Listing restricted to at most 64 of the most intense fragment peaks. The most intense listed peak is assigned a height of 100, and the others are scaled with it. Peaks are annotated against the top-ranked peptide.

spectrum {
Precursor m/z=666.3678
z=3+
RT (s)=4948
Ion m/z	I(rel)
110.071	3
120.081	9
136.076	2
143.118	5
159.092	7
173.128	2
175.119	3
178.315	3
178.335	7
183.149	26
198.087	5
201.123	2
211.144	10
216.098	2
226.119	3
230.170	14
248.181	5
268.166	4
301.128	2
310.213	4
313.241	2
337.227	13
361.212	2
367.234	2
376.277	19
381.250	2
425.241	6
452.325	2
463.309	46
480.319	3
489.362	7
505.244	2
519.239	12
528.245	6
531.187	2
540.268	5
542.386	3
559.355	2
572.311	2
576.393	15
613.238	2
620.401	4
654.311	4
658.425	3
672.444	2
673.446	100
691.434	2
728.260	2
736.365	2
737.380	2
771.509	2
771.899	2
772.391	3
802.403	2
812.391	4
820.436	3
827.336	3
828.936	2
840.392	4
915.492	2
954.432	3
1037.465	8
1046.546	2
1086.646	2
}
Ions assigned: {"y1 +K(tmt)": 376.277, "y2 +S": 463.309, "y3 +I": 576.393, "y4 +P": 673.446, "y4²⁺": 337.227, "b3 +GLP": 268.166, "b4 +L": 381.250, "b5 +V": 480.319, "a2": 143.118, "a5": 452.325, "int TV-CO": 173.128, "int LP-CO": 183.149, "int NT-H2O": 198.087, "int TV": 201.123, "int LP": 211.144, "int NT": 216.098, "int WN": 301.128, "int PLV": 310.213, "int PLVD": 425.241, "int PLVDD": 540.268, "immonium W": 159.092, "intact tag": 230.170}
Assignment: GLPLVDDGGWNTVPISK(tmt) - probable, 90%
Modifications: a TMT 6/10/11-plex tag on K17
Theoretical neutral mass: 1996.0832 Da
Explained intensity: 68%
Backbone bonds with an ion: 7 of 16
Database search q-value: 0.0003
From protein: Eukaryotic translation initiation factor 4 gamma 1 (EIF4G1, Q04637)
Residues: 1043-1059
Observed mass: 1996.082 Da
Order not shown by the fragments: G1-P3, D6-V13

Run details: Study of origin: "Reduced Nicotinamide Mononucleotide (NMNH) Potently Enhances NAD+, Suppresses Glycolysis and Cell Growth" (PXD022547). Derived from Homo sapiens. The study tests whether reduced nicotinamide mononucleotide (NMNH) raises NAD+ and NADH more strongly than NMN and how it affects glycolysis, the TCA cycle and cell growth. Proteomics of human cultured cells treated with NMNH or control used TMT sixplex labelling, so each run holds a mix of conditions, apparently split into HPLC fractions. Sample details: material: cultured cells. Digestion was done with trypsin. Spectra from Orbitrap Fusion Lumos, fragmentation method HCD.